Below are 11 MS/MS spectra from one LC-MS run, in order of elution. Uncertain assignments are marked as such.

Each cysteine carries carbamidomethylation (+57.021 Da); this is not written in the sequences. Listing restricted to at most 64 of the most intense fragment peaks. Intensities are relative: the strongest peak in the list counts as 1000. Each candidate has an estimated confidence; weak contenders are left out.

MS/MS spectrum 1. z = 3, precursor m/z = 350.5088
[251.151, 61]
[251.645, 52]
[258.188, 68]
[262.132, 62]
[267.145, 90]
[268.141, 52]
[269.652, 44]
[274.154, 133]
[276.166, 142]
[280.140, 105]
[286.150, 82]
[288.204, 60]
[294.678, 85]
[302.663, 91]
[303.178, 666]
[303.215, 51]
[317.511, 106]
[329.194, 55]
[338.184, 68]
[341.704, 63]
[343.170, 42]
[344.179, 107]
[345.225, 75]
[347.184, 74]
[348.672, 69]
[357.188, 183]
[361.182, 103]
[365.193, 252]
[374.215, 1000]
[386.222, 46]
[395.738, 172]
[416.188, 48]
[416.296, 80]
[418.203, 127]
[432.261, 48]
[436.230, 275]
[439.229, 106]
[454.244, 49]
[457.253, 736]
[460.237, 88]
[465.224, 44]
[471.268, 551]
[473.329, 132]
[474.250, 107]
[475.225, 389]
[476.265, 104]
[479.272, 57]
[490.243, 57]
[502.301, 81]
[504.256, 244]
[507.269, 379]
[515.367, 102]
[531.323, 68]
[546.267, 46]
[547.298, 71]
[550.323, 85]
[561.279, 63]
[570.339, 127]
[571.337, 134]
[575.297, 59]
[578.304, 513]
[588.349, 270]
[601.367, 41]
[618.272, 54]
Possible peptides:
1. AREFAGGEGR (fairly high)
Modifications: none | Calculated monoisotopic mass: 1048.5050 Da | Stretches of unproven order: A1-E3, E8-R10
Peak assignments:
y3: 361.182
y4: 418.203
y5: 475.225
y6: 546.267
b3: 357.188
b4: 504.256
b5: 575.297
y3-H2O: 343.170
a3: 329.194
a4: 476.265
a5: 547.298
Probable co-eluting peptide: NLHAAAPAGAR (3+, m/z 350.19): y3 303.178, b3 365.193, y4 374.215, b4 436.230, y5 471.268, b5 507.269, b6 578.304

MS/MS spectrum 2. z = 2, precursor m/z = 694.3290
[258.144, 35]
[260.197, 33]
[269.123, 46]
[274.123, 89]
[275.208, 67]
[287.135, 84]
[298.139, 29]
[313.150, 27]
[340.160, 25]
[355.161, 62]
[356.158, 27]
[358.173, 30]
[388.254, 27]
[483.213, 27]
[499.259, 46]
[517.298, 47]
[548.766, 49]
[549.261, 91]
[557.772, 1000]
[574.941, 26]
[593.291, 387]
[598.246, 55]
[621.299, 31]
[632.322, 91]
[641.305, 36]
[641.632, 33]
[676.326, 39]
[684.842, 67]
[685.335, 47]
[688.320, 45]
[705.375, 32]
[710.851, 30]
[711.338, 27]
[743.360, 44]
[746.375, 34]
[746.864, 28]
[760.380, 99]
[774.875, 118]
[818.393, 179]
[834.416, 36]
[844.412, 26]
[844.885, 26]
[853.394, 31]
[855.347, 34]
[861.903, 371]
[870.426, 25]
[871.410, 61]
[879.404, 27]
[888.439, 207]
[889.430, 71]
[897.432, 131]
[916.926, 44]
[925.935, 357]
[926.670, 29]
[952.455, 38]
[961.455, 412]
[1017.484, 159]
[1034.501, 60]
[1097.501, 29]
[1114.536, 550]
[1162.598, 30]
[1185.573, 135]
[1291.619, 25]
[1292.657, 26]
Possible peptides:
1. AMAPEQQDEQLK (high)
Modifications: none | Calculated monoisotopic mass: 1386.6449 Da | Stretches of unproven order: A1-M2, L11-K12
Peak assignments:
y2: 260.197
y3: 388.254
y4: 517.298
y5: 632.322
y6: 760.380
y7: 888.439
y8: 1017.484
y9: 1114.536
y9^2: 557.772
y10: 1185.573
y10^2: 593.291
b3: 274.123
y6-NH3: 743.360
y7-H2O: 870.426
y7-NH3: 871.410
y9-NH3: 1097.501
y9-H2O^2: 548.766
y9-NH3^2: 549.261
internal APE: 298.139
internal PEQ: 355.161
internal PEQQD: 598.246

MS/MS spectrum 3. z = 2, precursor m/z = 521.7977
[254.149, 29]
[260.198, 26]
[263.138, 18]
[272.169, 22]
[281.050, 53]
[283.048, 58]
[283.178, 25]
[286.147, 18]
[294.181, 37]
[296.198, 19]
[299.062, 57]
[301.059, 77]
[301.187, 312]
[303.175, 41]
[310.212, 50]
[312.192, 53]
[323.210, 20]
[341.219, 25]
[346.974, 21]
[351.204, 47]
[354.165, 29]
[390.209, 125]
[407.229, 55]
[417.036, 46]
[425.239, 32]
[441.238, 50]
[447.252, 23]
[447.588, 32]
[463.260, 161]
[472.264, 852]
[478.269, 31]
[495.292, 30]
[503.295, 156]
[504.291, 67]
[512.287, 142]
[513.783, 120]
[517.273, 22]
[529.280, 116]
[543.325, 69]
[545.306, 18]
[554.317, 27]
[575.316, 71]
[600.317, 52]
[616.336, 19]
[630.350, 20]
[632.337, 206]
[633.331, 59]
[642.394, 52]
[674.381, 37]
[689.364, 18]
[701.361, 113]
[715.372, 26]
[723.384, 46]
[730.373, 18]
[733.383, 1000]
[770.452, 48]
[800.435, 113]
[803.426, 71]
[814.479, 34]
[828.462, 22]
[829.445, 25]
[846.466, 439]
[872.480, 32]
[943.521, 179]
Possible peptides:
1. VPITELSGAR (high)
Modifications: none | Calculated monoisotopic mass: 1041.5819 Da | Stretches of unproven order: G8-R10
Peak assignments:
y3: 303.175
y4: 390.209
y5: 503.295
y6: 632.337
y7: 733.383
y8: 846.466
y9: 943.521
y9^2: 472.264
b3: 310.212
y3-NH3: 286.147
y7-H2O: 715.372
y8-H2O: 828.462
y8-NH3: 829.445
y9-H2O^2: 463.260
internal PIT-H2O: 294.181
internal PIT: 312.192
internal PITEL: 554.317
Probable co-eluting peptide: QLVTAPMPGK (2+, m/z 521.29): y3 301.187, b3 341.219, y5 529.280, y6 600.317, y7 701.361, y8 800.435

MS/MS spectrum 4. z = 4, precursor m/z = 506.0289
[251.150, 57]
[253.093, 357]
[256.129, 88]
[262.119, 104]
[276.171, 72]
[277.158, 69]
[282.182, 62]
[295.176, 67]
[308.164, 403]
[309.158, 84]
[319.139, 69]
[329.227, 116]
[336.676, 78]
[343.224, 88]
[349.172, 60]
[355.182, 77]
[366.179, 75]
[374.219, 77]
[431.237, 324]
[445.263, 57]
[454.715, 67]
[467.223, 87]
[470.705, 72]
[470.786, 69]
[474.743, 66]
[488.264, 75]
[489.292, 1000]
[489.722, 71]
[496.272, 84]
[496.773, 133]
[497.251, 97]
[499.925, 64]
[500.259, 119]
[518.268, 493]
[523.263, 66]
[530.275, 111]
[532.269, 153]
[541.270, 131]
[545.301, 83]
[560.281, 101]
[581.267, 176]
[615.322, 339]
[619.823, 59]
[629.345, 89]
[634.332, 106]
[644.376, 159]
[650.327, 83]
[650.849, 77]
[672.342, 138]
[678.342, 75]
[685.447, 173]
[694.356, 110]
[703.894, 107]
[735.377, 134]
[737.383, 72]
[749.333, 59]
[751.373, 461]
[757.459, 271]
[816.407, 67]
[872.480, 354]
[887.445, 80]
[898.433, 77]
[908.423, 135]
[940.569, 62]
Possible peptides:
1. FKKPAIPGTPPGGTGPSGGAAR (fairly high)
Modifications: none | Calculated monoisotopic mass: 2020.0854 Da | Stretches of unproven order: F1-K2, K3-I6, P7-T9, P10-T14, G19-R22
Peak assignments:
y4: 374.219
y5: 431.237
y6: 518.268
y7: 615.322
y7^2: 308.164
y8: 672.342
y8^2: 336.676
y13^2: 541.270
b2: 276.171
b6: 685.447
b6^2: 343.224
b9: 940.569
b9^2: 470.786
b15^2: 703.894
y6-H2O: 500.259
y13-H2O^2: 532.269
internal PGT: 256.129
internal PAI: 282.182
internal PPGG: 309.158
internal PPGGTG: 467.223
Probable co-eluting peptide: HDLVEQLR (2+, m/z 505.28): b2 253.093, b3 366.179, y5 644.376, y6 757.459, y7 872.480

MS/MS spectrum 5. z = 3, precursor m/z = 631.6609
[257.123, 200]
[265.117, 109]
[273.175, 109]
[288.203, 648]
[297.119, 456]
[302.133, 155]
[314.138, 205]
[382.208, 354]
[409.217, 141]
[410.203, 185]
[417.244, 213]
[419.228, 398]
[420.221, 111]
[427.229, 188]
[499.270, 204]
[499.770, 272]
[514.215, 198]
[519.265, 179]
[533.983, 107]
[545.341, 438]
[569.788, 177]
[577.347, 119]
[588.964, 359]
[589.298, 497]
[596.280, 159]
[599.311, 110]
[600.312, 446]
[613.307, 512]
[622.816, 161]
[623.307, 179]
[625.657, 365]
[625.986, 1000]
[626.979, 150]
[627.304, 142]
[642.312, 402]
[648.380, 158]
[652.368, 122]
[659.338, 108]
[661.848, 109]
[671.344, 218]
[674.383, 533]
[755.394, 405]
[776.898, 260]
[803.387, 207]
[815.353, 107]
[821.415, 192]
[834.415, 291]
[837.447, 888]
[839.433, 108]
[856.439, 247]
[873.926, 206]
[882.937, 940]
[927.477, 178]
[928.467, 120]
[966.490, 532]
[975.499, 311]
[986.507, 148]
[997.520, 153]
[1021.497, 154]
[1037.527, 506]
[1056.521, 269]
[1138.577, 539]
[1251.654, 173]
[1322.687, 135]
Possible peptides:
1. KPDTEALTAEYEKELR (high)
Modifications: none | Calculated monoisotopic mass: 1891.9527 Da | Stretches of unproven order: T4-E5, L15-R16
Peak assignments:
y2: 288.203
y3: 417.244
y4: 545.341
y4^2: 273.175
y5: 674.383
y6: 837.447
y6^2: 419.228
y7: 966.490
y8: 1037.527
y8^2: 519.265
y9: 1138.577
y9^2: 569.788
y10: 1251.654
y11: 1322.687
y11^2: 661.848
y13^2: 776.898
y14^2: 834.415
y15^2: 882.937
y15^3: 588.964
b6: 642.312
b7: 755.394
b8: 856.439
b9: 927.477
b10: 1056.521
b14^2: 803.387
y15-H2O^2: 873.926
p-H2O^3: 625.657
p-NH3^3: 625.986
internal TEA: 302.133
internal PDTEA: 514.215
y15^3 iso1: 589.298

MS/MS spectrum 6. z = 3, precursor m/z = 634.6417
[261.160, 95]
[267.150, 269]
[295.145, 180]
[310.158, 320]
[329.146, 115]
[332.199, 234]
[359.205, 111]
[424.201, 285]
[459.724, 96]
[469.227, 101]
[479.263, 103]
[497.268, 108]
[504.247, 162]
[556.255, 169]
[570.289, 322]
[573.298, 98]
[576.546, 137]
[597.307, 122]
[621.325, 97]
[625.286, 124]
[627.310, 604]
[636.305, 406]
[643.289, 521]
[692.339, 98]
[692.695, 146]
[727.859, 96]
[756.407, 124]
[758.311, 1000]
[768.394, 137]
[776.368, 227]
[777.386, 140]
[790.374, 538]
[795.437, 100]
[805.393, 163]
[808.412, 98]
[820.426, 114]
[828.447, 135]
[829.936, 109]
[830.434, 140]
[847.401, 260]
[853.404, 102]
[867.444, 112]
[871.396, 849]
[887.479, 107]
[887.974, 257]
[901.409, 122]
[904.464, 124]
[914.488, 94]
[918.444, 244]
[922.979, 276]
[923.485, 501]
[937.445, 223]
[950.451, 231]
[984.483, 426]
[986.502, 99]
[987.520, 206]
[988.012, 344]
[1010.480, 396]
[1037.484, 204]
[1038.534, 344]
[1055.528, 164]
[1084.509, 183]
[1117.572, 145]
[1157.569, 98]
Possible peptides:
1. TAM[Oxidation]ALTGNAALLDSSYMR (high)
Modifications: oxidation on M3 | Calculated monoisotopic mass: 1900.9023 Da | Stretches of unproven order: T1-L5, T6-N8, Y16-R18
Peak assignments:
y3: 469.227
y4: 556.255
y5: 643.289
y6: 758.311
y7: 871.396
y8: 984.483
y9: 1055.528
b5: 504.247
b8: 776.368
b9: 847.401
b10: 918.444
y5-H2O: 625.286
y7-H2O: 853.404
b10-NH3: 901.409

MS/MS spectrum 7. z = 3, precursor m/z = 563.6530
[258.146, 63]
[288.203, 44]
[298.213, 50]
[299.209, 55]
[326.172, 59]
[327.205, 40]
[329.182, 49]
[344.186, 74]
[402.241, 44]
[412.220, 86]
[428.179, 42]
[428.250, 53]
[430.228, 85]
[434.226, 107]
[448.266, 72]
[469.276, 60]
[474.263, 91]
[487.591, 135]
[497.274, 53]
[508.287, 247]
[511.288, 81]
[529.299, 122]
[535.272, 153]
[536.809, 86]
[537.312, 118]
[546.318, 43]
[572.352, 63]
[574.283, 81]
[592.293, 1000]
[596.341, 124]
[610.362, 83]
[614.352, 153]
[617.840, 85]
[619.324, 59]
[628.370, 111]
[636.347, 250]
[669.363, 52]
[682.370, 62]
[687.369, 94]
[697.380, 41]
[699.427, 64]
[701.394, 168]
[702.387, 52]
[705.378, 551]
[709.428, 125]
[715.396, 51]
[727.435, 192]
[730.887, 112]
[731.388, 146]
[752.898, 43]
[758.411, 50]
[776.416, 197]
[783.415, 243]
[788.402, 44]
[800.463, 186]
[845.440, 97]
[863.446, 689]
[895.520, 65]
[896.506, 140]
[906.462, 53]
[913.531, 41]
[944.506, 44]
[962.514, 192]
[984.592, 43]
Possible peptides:
1. VVVTGTGLVSALGTGTEK (high)
Modifications: none | Calculated monoisotopic mass: 1687.9356 Da | Stretches of unproven order: T4-G7, G15-K18
Peak assignments:
y4: 434.226
y5: 535.272
y6: 592.293
y7: 705.378
y8: 776.416
y9: 863.446
y10: 962.514
b3: 298.213
b7: 614.352
b8: 727.435
b10: 913.531
y2-H2O: 258.146
y6-H2O: 574.283
y7-H2O: 687.369
y7-H2O^2: 344.186
y8-H2O: 758.411
y9-H2O: 845.440
y10-H2O: 944.506
y11-H2O^2: 529.299
b7-H2O: 596.341
b8-H2O: 709.428
b10-H2O: 895.520
internal GTGL: 329.182

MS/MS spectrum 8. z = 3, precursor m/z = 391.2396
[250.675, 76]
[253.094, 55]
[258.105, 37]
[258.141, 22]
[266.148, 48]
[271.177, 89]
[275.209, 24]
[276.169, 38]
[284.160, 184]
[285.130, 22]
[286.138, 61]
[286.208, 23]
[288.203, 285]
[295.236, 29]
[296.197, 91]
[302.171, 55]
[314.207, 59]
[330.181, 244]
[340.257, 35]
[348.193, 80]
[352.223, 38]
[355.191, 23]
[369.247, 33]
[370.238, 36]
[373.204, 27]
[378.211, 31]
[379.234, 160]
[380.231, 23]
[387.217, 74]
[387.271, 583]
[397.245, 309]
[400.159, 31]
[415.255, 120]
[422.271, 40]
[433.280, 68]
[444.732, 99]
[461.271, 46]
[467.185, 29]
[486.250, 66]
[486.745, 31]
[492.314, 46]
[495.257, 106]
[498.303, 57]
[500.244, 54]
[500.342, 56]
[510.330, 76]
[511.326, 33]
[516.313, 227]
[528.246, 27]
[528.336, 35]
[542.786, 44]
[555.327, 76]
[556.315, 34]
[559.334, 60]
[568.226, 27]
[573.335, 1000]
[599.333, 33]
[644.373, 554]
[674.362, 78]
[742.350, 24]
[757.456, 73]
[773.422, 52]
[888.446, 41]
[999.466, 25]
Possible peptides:
1. LLSTIAGEVLR (high)
Modifications: none | Calculated monoisotopic mass: 1170.6972 Da | Stretches of unproven order: L1-S3, L10-R11
Peak assignments:
y2: 288.203
y3: 387.271
y4: 516.313
y5: 573.335
y6: 644.373
y7: 757.456
y7^2: 379.234
b3: 314.207
b4: 415.255
b5: 528.336
y2-NH3: 271.177
y4-H2O: 498.303
y5-H2O: 555.327
b3-H2O: 296.197
b4-H2O: 397.245
b5-H2O: 510.330
a5: 500.342
internal LST-H2O: 284.160
internal GEV: 286.138
internal LST: 302.171

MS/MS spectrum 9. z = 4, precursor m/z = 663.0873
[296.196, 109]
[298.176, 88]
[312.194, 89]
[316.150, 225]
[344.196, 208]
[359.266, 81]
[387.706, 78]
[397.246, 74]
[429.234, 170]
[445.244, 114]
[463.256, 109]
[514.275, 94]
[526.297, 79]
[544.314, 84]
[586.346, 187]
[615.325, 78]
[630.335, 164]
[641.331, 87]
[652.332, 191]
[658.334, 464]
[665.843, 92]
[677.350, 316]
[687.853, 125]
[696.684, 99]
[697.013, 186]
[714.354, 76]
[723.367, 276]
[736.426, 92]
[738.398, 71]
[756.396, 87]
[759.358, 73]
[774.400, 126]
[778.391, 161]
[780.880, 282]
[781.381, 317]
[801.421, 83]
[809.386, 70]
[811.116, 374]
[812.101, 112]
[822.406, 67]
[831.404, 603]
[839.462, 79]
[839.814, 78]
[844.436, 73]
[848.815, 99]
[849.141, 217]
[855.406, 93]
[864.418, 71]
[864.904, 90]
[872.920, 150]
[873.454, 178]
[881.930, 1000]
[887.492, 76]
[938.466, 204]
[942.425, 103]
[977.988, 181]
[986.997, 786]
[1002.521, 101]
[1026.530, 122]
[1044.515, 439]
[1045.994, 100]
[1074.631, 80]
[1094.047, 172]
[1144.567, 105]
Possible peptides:
1. FTITVDPLTTDADEKEHTFELVK (low)
2. FTLTVDPLTTDADEKEHTFELVK (low)
The I/L forms fit the peaks equally well.
Peak assignments (first sequence):
y3: 359.266
y6: 736.426
y8: 1002.521
y10^2: 630.335
y11^2: 687.853
y12^2: 723.367
y13^2: 780.880
y14^2: 831.404
y15^2: 881.930
y16^2: 938.466
y17^2: 986.997
y17^3: 658.334
y18^2: 1044.515
y18^3: 696.684
y19^2: 1094.047
y20^2: 1144.567
b4: 463.256
b6: 677.350
b7: 774.400
b8: 887.492
y12-H2O^2: 714.354
y14-H2O^2: 822.406
y15-H2O^2: 872.920
y17-H2O^2: 977.988
b3-H2O: 344.196
b4-H2O: 445.244
b5-H2O: 544.314
b7-H2O: 756.396
internal PLT: 312.194
internal TVD: 316.150
internal ITVD: 429.234
y18^3 iso1: 697.013
y13^2 iso1: 781.381

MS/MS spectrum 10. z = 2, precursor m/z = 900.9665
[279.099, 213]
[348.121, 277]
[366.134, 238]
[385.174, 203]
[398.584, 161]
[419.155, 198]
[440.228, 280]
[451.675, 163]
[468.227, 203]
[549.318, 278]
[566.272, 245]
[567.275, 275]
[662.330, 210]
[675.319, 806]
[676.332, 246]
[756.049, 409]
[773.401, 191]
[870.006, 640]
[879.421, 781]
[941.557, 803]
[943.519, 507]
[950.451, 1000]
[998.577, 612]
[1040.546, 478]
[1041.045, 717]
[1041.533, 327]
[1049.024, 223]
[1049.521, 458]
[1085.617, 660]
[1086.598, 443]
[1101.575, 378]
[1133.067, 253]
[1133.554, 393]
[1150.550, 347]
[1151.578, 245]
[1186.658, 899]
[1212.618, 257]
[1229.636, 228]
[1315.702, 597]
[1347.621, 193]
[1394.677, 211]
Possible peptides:
1. ELGWETSGPPVVGFLGR (fairly high)
Modifications: none | Calculated monoisotopic mass: 1799.9206 Da | Stretches of unproven order: E1-W4, P9-V12, G13-R17
Peak assignments:
y5: 549.318
y9: 941.557
y10: 998.577
y11: 1085.617
y12: 1186.658
y13: 1315.702
b4-H2O: 468.227

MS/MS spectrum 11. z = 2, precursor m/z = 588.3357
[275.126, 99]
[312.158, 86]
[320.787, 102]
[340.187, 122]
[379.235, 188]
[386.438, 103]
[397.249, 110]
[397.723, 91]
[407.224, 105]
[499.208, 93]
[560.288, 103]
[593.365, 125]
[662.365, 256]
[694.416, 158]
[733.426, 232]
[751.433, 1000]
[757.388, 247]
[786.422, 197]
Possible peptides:
1. [Gln->pyro-Glu]-QLSLGTSFLVK (fairly high)
Modifications: cyclisation to pyroglutamate on the N-terminus | Calculated monoisotopic mass: 1174.6598 Da | Stretches of unproven order: Q1-S3, S7-K11
Peak assignments:
y5: 593.365
y6: 694.416
y7: 751.433
b3: 312.158
y7-H2O: 733.426
b4-H2O: 407.224

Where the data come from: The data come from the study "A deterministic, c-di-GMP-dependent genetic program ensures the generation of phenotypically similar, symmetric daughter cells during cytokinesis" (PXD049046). Sampled organism(s): Myxococcus xanthus. The sample: material: cells; treatment: biotin 100 µM and cephalexin 35 µg/ml; time: 4 h; medium: 1% CTT liquid medium; extract: streptavidin enrichment of biotinylated proteins, on-bead tryptic digest. Digestion of the proteins employed trypsin. Instrument used: Orbitrap Exploris 480. Fragmentation used: HCD.